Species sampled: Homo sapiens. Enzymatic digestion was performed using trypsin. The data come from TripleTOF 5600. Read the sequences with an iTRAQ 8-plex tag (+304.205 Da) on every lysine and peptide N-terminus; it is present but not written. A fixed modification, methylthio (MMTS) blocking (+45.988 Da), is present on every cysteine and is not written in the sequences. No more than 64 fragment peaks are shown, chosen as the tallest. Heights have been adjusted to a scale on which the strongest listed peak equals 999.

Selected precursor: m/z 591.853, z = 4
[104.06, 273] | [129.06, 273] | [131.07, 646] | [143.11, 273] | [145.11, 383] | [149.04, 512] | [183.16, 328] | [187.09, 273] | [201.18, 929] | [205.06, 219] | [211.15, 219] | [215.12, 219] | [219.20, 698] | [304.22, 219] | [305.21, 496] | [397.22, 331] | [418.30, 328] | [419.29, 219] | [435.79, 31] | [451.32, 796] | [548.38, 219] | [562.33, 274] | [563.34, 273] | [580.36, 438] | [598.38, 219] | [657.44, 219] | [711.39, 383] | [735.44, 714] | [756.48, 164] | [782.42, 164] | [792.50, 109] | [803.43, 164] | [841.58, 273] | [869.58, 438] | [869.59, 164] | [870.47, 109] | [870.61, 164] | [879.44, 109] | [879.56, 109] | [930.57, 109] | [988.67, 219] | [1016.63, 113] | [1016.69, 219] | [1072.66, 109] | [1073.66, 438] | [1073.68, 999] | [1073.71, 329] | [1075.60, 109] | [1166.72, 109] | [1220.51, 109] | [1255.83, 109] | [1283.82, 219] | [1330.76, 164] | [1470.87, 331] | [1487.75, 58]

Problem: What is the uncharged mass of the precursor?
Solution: 2363.383 Da [(m/z − 1.00728) × 4].

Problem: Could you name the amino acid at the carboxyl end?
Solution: Lysine [K].

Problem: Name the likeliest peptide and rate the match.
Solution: RPVVLFGPIADIAMEK (secure, 99%)

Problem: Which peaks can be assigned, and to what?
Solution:
305.21,cleaved tag
451.32,y1
563.34,y2-17
580.36,y2
657.44,b3
735.44,b11^2
869.59,b5
1073.68,b7
1255.83,a9
1283.82,b9

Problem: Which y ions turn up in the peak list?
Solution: y1 and y2.